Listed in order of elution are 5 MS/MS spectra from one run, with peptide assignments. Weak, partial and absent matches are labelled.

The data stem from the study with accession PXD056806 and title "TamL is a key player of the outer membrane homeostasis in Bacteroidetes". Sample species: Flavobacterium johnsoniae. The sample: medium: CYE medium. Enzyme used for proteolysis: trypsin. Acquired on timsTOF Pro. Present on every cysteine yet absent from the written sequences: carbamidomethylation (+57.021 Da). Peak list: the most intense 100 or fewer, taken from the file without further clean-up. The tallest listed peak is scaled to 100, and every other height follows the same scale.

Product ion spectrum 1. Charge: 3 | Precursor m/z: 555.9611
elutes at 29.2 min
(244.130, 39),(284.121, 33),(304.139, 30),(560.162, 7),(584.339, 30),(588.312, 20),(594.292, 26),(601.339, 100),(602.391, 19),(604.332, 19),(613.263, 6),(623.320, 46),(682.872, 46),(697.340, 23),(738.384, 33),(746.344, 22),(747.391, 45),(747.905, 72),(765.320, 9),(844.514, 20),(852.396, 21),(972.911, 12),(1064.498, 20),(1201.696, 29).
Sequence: TAEYN[Deamidated]NKIEVLDKK
Posterior probability: 45%
Competing matches: TAEYNN[Deamidated]KIEVLDKK (prob. 40%)
Too few site-determining ions to place the modification firmly.
Fragment ions (top candidate): y10²⁺ 601.339, y11²⁺ 682.872, y12²⁺ 747.391, DK internal 244.130, b3-H2O 284.121, y12-H2O²⁺ 738.384, y10 1201.696, y7 844.514, b9 1064.498, y5 602.391

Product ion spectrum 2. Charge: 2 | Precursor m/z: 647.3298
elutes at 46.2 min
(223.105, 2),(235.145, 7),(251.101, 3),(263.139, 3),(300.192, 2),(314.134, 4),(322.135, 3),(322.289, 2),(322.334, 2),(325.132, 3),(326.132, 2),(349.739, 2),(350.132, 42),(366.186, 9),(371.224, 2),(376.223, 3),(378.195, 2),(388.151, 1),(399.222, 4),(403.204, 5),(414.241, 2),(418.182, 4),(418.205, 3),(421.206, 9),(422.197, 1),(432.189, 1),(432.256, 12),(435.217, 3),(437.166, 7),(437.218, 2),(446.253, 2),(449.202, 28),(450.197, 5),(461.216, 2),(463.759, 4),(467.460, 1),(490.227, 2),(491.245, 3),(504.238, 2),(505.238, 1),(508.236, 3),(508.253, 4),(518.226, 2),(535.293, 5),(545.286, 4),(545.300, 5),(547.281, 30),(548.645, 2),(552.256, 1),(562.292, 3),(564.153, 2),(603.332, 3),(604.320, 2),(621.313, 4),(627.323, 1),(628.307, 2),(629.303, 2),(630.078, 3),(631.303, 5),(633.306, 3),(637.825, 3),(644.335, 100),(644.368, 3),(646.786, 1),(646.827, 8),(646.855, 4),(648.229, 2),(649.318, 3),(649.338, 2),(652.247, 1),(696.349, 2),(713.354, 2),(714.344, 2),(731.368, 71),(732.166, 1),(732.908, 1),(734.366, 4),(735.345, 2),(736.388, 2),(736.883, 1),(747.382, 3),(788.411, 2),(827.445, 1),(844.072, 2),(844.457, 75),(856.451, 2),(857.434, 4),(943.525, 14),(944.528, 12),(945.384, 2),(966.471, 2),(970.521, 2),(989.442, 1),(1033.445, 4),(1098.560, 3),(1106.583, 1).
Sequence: no reliable match

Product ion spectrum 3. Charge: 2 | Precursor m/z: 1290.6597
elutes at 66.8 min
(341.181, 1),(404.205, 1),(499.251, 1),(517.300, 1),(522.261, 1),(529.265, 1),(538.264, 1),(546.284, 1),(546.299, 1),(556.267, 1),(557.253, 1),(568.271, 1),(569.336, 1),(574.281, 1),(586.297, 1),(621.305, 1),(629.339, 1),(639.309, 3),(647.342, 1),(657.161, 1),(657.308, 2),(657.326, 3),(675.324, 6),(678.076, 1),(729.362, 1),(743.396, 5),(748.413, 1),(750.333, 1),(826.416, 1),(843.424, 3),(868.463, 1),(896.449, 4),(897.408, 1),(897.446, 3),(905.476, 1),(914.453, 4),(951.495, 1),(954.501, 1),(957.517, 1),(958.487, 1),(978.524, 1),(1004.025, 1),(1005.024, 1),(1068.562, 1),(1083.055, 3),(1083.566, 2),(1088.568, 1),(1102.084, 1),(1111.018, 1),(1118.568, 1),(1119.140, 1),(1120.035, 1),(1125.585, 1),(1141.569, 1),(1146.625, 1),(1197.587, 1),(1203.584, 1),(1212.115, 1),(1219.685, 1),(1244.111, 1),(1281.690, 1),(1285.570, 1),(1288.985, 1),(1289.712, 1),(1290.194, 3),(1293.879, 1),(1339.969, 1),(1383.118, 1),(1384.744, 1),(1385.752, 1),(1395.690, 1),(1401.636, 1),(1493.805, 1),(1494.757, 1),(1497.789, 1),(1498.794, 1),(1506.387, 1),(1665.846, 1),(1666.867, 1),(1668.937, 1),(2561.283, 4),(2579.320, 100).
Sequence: SASVASATPAAPAN[Deamidated]PTVELTPELAEGK
Posterior probability: 30%
Competing matches: SASVASATPAAPANPTVELTPELAEGK selected as M+1 (prob. 20%)
Deamidation and a 13C precursor both add about 1 Da.
Fragment ions (top candidate): b8 675.324, y7 743.396, b11 914.453, b11-H2O 896.449, b10 843.424, b11-H2O isotope 897.446, b8-H2O 657.326, y22²⁺ 1083.055, y22²⁺ isotope 1083.566, b7 574.281, y10-H2O 1068.562, b17 1494.757, b14 1197.587, y20²⁺ 1004.025, y23²⁺ 1118.568, b7-H2O 556.267, y9 957.517, a7 546.284, y8-H2O 826.416, y5 517.300, b16 1395.690

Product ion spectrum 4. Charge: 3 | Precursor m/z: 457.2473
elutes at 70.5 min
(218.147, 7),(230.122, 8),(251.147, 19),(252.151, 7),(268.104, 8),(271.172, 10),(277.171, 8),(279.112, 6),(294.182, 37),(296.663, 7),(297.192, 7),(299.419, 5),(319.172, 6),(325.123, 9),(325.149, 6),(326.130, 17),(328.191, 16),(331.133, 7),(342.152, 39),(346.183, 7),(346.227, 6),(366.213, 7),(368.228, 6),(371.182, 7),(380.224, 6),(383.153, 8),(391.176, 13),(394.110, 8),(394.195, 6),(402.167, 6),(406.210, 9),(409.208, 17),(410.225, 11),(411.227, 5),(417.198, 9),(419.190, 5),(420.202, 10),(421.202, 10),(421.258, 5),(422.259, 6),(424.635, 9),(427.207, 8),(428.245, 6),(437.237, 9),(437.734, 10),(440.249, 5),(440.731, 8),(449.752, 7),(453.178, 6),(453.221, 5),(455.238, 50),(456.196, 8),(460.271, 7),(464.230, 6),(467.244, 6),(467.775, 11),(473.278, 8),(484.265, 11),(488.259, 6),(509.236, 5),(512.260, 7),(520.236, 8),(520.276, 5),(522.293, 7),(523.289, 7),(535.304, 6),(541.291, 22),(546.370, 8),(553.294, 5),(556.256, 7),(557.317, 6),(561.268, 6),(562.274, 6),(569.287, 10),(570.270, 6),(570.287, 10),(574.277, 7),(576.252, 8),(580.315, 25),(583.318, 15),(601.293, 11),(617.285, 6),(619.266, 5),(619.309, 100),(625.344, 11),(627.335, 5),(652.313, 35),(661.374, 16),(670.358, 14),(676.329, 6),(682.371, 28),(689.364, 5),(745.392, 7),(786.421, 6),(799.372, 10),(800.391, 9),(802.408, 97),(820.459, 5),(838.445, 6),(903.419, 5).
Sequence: GFHILGGPS[Dehydrated]LDFK
Posterior probability: 85%
Theoretical neutral mass: 1368.7190 Da | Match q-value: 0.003
Fragment ions: y8 802.408, b4 455.238, b3 342.152, y2 294.182, b7 682.371, y3 409.208, y11²⁺ 583.318, y6-H2O 670.358, b6 625.344, b4-H2O 437.237, y5-NH3 574.277, y4 522.293, y7 745.392, HILG internal 421.258

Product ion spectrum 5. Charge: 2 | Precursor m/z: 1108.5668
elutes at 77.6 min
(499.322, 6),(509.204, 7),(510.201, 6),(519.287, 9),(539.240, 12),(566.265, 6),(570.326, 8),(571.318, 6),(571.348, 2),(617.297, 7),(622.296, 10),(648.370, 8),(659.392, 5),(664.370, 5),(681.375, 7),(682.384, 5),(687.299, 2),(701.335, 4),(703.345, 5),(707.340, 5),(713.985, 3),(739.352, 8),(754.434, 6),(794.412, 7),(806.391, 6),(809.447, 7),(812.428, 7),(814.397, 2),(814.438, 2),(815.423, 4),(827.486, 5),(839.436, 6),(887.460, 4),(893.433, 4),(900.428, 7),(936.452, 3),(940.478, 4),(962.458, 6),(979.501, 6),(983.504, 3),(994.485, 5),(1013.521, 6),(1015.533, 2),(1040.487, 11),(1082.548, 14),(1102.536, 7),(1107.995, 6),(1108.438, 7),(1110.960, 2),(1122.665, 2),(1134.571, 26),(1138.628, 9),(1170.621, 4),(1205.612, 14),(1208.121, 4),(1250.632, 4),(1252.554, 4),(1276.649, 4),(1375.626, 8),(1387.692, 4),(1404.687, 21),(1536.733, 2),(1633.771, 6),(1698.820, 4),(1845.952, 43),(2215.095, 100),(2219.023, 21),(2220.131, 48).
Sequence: unknown